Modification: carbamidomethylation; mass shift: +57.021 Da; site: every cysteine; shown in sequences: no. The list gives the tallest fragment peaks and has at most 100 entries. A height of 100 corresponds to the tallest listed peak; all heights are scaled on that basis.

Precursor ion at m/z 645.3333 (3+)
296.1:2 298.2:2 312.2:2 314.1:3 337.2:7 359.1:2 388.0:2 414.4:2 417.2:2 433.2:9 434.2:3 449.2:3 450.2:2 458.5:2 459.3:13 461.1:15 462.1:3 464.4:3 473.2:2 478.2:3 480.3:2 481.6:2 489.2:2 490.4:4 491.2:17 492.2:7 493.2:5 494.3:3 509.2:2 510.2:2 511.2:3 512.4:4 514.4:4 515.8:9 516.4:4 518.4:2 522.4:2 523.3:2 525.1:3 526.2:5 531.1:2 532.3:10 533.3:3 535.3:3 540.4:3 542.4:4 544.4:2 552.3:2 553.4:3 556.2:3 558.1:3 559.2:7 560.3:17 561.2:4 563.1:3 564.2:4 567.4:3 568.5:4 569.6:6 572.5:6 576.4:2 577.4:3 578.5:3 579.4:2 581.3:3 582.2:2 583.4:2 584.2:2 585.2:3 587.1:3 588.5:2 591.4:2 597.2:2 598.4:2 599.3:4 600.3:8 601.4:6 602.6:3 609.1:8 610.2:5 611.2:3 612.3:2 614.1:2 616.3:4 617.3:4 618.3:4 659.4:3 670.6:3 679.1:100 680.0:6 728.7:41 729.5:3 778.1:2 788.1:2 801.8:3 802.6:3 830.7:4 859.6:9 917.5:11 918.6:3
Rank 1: ESDFVVNILPGTEETKR (firm, 99%)
Modifications: none
Chemical formula: C84H136N22O30
Mass error: -0.6 ppm
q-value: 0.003
Observed mass: 1932.978 Da
Residues whose order the peaks leave open: E1-S2, D3-F4, V6-I8, P10-R17
What each peak is:
459.3,y8²⁺
461.1,b4-H2O
462.1,b4-H2O isotope
515.8,y9²⁺
560.3,b5-H2O
561.2,b5-H2O isotope
679.1,y12²⁺
728.7,y13²⁺
859.6,y15²⁺
917.5,y8
918.6,y8 isotope

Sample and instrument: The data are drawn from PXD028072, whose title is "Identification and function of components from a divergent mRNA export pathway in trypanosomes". Organism of origin: Trypanosoma cruzi Dm28c. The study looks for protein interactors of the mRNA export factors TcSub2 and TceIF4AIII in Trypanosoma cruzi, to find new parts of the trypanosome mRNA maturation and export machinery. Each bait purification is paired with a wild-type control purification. Affinity-purified proteins were run into 4–12% NuPAGE gel, silver-stained, excised and digested in-gel with trypsin; peptides were analysed by nano LC-MS/MS on C18 with an Orbitrap (data-dependent CID). Recorded for this sample: strain: Dm28c; genotype: wild type. Cleavage enzyme: trypsin. The measurements were made on LTQ Orbitrap XL ETD. Low-resolution MS/MS; allow 0.5 m/z on fragment masses.